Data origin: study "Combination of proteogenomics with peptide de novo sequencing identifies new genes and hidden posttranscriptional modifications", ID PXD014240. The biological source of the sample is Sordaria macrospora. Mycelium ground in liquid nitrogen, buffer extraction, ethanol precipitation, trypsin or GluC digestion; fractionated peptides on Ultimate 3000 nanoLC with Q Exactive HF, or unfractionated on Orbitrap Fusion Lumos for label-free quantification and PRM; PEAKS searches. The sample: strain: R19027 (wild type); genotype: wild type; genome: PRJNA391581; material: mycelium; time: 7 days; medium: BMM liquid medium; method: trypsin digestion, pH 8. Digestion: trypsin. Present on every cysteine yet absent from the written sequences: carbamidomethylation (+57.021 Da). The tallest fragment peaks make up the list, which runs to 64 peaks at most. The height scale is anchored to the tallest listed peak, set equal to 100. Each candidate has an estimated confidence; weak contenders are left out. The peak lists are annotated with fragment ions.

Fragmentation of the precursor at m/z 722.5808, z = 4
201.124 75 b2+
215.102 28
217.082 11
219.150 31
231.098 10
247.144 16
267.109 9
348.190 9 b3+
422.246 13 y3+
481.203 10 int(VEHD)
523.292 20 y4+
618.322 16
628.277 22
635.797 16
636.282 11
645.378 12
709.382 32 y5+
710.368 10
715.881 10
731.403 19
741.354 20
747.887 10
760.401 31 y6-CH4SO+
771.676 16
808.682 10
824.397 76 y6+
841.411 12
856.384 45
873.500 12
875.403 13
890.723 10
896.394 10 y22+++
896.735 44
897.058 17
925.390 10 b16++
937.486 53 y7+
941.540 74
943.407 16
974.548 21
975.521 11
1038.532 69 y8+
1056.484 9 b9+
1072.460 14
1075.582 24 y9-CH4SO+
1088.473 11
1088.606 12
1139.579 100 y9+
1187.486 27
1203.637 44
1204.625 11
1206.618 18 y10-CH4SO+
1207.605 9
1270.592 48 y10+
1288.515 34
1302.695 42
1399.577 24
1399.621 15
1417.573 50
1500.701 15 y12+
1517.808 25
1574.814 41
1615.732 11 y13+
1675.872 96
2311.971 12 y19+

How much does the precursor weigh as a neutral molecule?
Computed: 2886.294 Da. Method: (m/z − 1.00728) × 4.

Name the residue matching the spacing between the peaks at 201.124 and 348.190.
Delta = 147.066; match: phenylalanine (F) (residue mass 147.068).

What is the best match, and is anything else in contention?
TVFVEHDLDSEDTEMTTIDWTM(ox)KK (near certain)

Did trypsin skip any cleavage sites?
The enzyme failed to cut after K23, giving a count of 1.

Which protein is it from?
Elongation factor 3 (SMACR_03040, A0A8S8ZNZ7), residues 499 to 522.